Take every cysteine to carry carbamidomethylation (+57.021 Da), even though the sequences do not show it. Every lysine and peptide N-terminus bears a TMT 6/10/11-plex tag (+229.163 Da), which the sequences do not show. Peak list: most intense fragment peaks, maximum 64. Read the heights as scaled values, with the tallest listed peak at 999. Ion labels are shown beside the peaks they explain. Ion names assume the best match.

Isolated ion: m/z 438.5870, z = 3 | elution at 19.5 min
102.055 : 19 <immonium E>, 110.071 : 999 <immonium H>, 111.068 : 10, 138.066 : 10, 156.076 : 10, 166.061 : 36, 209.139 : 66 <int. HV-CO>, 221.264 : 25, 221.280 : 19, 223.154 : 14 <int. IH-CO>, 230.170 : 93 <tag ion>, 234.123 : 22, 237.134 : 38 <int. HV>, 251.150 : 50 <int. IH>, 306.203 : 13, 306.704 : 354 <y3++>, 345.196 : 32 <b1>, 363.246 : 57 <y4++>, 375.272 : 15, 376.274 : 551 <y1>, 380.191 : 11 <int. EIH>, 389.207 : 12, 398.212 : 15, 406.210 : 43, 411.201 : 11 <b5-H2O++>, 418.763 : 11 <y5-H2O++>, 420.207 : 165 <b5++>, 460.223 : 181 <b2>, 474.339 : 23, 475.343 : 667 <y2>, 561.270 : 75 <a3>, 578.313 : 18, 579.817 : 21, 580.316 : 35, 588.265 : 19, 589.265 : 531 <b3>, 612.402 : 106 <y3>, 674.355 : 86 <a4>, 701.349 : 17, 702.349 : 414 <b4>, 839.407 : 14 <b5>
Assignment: DDEIHVK
Reliability: firm
Modifications: only the fixed ones | Elemental formula: C52[13C]8H98N12[15N]2O18 | Calculated mass: 1312.7393 Da | Bond coverage: 6 of 6 | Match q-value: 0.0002 | Taxon: Oceanidesulfovibrio marinus

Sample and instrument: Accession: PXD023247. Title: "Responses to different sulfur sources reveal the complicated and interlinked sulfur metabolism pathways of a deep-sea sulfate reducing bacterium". The biological source of the sample is Oceanidesulfovibrio marinus. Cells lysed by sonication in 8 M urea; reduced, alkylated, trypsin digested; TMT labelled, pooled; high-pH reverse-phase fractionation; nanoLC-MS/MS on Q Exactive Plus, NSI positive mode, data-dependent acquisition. Sample details: run type: fraction series; strain: CS1; material: cells. Protease used: trypsin. Setup: Q Exactive Plus, HCD.